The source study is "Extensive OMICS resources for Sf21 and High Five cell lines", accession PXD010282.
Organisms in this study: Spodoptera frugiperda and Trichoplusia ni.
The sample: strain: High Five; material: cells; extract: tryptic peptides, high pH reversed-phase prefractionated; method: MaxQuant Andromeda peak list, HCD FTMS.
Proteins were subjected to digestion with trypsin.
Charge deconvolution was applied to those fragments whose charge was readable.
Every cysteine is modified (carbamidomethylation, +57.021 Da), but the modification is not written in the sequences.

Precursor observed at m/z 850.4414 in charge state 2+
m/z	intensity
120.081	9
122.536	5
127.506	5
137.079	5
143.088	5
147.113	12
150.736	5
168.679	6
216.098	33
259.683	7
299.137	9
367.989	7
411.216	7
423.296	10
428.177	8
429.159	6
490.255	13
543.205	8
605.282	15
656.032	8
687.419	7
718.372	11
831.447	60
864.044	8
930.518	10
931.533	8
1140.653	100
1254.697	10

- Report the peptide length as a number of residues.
  15 residues long.

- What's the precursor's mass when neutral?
  It is 1698.868 Da, since (m/z − 1.00728) × 2 gives that value.

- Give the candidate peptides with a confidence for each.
  TNTENPLVLIDEVDK
Confidence in the match: 99%
Also possible: none

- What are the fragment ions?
  m/z 147.11: y1+
m/z 490.26: y4+
m/z 605.28: y5+
m/z 831.45: y7+
m/z 930.52: y8+
m/z 1140.65: y10+
m/z 1254.70: y11+
m/z 216.10: b2+
m/z 299.14: b3-H2O+
m/z 428.18: b4-H2O+
m/z 429.16: b4-NH3+
m/z 543.21: b5-NH3+
m/z 423.30: int PLVL

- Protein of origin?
  Lon protease homolog, mitochondrial (LOC113493795, A0A7E5VH18, Trichoplusia ni), residues 584 to 598.

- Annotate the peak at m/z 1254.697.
  m/z 1254.697: y11+, the last 11 residues (NPLVLIDEVDK), charge 1+.